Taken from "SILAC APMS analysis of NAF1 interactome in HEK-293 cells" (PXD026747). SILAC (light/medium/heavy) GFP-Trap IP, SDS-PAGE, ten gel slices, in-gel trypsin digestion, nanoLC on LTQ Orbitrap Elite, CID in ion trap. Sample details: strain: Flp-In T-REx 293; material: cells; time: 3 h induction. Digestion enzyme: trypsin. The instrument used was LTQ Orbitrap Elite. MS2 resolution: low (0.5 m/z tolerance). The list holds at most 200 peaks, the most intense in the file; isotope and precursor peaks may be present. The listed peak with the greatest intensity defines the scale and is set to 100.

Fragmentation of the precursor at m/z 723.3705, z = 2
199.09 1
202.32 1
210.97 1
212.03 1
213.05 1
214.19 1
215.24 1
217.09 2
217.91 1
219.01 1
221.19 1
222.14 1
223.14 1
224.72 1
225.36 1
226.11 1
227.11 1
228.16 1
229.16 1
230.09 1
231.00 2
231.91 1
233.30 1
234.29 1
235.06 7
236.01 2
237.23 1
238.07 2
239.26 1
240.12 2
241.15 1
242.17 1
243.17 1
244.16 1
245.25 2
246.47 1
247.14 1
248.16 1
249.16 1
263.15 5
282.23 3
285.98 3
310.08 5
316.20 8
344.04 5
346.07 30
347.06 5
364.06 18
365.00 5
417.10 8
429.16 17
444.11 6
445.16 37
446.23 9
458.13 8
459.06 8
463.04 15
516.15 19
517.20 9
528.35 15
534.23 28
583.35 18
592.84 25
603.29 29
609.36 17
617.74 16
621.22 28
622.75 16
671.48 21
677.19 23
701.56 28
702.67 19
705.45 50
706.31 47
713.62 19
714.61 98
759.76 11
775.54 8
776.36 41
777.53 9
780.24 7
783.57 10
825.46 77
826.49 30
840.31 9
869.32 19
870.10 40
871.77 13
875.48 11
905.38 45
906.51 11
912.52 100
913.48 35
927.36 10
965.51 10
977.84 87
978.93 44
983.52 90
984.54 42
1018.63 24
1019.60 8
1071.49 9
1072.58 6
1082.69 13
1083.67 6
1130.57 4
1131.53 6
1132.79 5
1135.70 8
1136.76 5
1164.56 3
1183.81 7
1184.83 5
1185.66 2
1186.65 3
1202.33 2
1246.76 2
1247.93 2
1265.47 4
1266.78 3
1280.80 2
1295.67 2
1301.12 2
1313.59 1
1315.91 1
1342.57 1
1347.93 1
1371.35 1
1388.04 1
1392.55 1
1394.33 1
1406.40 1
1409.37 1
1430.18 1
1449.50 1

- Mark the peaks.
  282.23 = y2 | 528.35 = y4 | 825.46 = y7 | 912.52 = y8 | 983.52 = y9 | 1082.69 = y10 | 263.15 = b2 | 364.06 = b3 | 534.23 = b5 | 621.22 = b6 | 1164.56 = b11 | 1265.47 = b12 | 965.51 = y9-H2O | 583.35 = y11-H2O²⁺ | 346.07 = b3-H2O | 445.16 = b4-H2O | 516.15 = b5-H2O | 603.29 = b6-H2O | 235.06 = a2 | 714.61 = p-H2O²⁺ | 365.00 = b3 13C | 446.23 = b4-H2O 13C | 826.49 = y7 13C | 913.48 = y8 13C | 984.54 = y9 13C | 1083.67 = y10 13C

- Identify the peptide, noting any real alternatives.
  DFTVASPAEFVTR(+6) (99%)

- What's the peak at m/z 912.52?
  m/z 912.52 is assigned as y8, that is, the last 8 residues (SPAEFVTR), charge 1+.